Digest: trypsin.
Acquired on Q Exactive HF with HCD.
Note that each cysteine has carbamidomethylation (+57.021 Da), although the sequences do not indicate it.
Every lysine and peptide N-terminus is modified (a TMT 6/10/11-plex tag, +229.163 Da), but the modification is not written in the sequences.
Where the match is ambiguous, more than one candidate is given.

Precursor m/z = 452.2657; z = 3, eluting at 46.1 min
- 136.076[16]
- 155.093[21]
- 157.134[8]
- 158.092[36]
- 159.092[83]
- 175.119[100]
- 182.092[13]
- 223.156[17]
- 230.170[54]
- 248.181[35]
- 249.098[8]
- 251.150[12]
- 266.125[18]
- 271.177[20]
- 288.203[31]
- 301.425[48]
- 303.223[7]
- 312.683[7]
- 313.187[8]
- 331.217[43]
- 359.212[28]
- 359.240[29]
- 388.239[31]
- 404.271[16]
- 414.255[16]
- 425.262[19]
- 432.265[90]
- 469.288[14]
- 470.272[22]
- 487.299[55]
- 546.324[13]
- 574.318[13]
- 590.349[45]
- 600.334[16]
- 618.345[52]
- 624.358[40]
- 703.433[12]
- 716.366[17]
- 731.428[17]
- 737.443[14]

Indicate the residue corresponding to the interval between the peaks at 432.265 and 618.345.
Gap of 186.080 observed, consistent with residue mass 186.079 for tryptophan (W).

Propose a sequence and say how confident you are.
1. TTWLHQALR, 99%

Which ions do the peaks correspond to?
* 158.092 = y1-NH3
* 159.092 = imm(W)
* 175.119 = y1
* 223.156 = internal LH-CO
* 230.170 = cleaved tag
* 251.150 = internal LH
* 266.125 = internal HQ
* 271.177 = y2-NH3
* 288.203 = y2
* 303.223 = a1
* 312.683 = y5(2+)
* 313.187 = internal QAL
* 331.217 = b1
* 359.240 = y3
* 404.271 = a2
* 414.255 = b2-H2O
* 432.265 = b2
* 469.288 = y4-H2O
* 470.272 = y4-NH3
* 487.299 = y4
* 590.349 = a3
* 600.334 = b3-H2O
* 618.345 = b3
* 624.358 = y5
* 703.433 = a4
* 731.428 = b4
* 737.443 = y6

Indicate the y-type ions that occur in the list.
y1, y2, y3, y4, y5 and y6.

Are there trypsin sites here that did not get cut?
Missed sites: 0.

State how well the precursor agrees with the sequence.
The calculated m/z is 452.2646, so the error is +2.4 ppm.

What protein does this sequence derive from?
C-terminal-binding protein 1 (Ctbp1, O88712), residues 143 to 151.